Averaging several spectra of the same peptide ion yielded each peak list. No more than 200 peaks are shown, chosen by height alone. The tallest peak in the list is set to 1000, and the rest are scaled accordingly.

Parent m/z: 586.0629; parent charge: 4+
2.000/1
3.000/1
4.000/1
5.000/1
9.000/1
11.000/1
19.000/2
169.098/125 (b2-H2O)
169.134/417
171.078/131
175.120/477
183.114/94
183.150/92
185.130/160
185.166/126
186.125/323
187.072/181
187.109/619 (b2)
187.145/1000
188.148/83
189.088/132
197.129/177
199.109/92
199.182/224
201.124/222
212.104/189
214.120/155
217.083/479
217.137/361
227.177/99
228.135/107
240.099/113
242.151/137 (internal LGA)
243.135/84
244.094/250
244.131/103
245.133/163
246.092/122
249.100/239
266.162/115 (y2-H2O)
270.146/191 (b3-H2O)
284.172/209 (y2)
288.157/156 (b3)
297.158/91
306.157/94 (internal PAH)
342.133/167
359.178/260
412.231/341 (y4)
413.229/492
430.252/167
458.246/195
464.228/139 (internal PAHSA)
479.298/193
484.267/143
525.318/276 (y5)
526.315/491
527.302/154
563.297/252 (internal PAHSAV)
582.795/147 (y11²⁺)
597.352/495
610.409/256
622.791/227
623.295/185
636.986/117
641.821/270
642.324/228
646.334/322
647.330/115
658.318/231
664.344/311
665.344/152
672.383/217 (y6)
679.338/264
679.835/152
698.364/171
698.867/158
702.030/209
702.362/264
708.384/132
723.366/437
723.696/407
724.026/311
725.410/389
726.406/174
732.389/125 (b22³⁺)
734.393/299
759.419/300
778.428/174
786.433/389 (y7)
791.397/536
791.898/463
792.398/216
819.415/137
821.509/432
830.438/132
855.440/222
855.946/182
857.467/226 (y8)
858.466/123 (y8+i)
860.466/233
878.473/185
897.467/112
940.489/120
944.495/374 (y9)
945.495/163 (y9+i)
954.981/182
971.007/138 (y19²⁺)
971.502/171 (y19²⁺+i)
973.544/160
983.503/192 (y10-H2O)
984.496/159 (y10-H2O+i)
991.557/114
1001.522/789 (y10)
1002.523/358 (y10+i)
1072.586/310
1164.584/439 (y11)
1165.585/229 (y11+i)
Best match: SVTIPAHSAVTLYGSANFLGAHK
Assignment confidence: secure, 99%
Mods: none; Formula: C106H165N29O31; Theoretical neutral mass: 2340.2226 Da; Backbone bonds with an ion: 13 of 22; Organism: Escherichia coli; Order not fixed by the main ion series: S1-V2, P5-L12, G20-A21

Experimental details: Sample organism: Escherichia coli. Fragmentation mode: HCD.